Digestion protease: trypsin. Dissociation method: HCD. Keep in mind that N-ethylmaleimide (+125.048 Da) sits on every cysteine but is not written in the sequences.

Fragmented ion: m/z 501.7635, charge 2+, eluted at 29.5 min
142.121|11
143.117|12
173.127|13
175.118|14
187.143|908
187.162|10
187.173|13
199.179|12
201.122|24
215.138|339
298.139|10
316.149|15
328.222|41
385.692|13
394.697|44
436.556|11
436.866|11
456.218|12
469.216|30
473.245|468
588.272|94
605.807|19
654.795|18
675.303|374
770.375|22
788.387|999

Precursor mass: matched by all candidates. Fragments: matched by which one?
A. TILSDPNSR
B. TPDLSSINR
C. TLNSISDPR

A fits best. b and y ions matched: 8 for A, 1 for B and 4 for C.

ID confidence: 0.99
Fragment assignments:
| m/z | ion |
|---|---|
| 173.13 | internal LS-CO |
| 175.12 | y1 |
| 187.14 | a2 |
| 201.12 | internal LS |
| 215.14 | b2 |
| 298.14 | internal LSD-H2O |
| 316.15 | internal LSD |
| 328.22 | b3 |
| 385.69 | y7-H2O^2 |
| 394.70 | y7^2 |
| 456.22 | y4-NH3 |
| 473.25 | y4 |
| 588.27 | y5 |
| 675.30 | y6 |
| 770.38 | y7-H2O |
| 788.39 | y7 |